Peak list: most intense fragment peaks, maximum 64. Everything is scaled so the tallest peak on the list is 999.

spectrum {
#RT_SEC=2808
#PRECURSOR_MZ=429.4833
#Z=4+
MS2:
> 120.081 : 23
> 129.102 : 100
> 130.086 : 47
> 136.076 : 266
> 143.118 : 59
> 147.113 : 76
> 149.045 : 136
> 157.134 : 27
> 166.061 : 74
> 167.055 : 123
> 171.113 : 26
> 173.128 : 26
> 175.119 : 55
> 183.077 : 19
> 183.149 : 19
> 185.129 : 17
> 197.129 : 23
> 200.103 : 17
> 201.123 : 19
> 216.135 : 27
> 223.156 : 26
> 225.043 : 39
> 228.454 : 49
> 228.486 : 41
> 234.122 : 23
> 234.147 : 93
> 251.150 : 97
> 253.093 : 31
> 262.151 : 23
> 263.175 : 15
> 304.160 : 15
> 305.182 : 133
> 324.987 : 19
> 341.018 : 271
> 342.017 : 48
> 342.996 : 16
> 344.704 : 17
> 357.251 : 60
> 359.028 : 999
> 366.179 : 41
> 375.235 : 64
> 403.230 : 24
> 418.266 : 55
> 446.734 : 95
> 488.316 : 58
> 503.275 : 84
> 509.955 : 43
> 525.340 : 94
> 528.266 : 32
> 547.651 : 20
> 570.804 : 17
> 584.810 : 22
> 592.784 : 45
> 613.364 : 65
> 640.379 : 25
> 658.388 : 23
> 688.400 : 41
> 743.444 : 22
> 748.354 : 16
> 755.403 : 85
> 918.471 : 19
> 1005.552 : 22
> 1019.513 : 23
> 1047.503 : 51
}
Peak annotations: 147.113 y1 +K; 234.147 y2 +S; 305.182 y3 +A; 418.266 y4 +I; 251.150 b2 +IH; 366.179 b3 +D; 1005.552 b9; 503.275 b9²⁺; 584.810 b10²⁺ +Y; 129.102 y1-H2O; 130.086 y1-NH3; 216.135 y2-H2O; 201.123 y4-NH3²⁺; 223.156 a2; 136.076 immonium Y
Best match: IHDLALRADYEIASK
How sure: almost certain, 99%
Formula: C76H123N21O24
Error: -0.5 ppm
Intensity explained: 26%
Species: Homo sapiens

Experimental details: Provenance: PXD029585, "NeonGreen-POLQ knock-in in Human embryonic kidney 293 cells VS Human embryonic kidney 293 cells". This one is from Homo sapiens. Recorded for this sample: strain: HEK-293T; material: nuclear extract; extract: mNeonGreen-Trap immunoprecipitation. Digestion protease: trypsin. MS/MS on Orbitrap Exploris 480, fragmentation by HCD.